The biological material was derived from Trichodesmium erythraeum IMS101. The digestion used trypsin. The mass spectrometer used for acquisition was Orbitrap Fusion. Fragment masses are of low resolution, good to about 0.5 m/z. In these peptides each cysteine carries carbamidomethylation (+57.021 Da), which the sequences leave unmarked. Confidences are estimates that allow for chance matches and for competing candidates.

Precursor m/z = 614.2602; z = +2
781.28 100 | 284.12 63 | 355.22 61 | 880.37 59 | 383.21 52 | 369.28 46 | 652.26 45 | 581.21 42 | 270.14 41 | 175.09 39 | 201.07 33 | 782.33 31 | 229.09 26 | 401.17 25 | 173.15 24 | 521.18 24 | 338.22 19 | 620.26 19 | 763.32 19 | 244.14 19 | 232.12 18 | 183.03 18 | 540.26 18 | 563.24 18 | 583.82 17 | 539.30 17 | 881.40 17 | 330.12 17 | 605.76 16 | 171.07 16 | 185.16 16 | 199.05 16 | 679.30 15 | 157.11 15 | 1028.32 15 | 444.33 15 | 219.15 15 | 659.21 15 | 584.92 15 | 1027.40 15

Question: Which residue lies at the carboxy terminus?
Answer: That is arginine (R).

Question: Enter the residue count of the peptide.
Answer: It has 10 residues.

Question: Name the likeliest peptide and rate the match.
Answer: EAFVEMCADR
Estimated confidence: near certain, 99%
Close rivals: none in contention

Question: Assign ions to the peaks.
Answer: 157.11 (y1-H2O) | 173.15 (a2) | 175.09 (y1) | 183.03 (b2-H2O) | 201.07 (b2) | 330.12 (b3-H2O) | 521.18 (y4) | 652.26 (y5) | 679.30 (a6) | 763.32 (y6-H2O) | 781.28 (y6) | 782.33 (y6+i) | 880.37 (y7) | 881.40 (y7+i) | 1027.40 (y8)

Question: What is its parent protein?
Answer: Geranylgeranyl reductase (Tery_1823, Q114J4), residues 355 to 364.

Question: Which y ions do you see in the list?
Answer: y1, y4, y5, y6, y7 and y8.

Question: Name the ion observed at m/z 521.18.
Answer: Ion: y4. m/z: 521.18. Corresponds to the last 4 residues (CADR), charge 1+.

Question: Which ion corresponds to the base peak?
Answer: The ion observed at m/z 781.28 is y6. It represents the last 6 residues (EMCADR), charge 1+.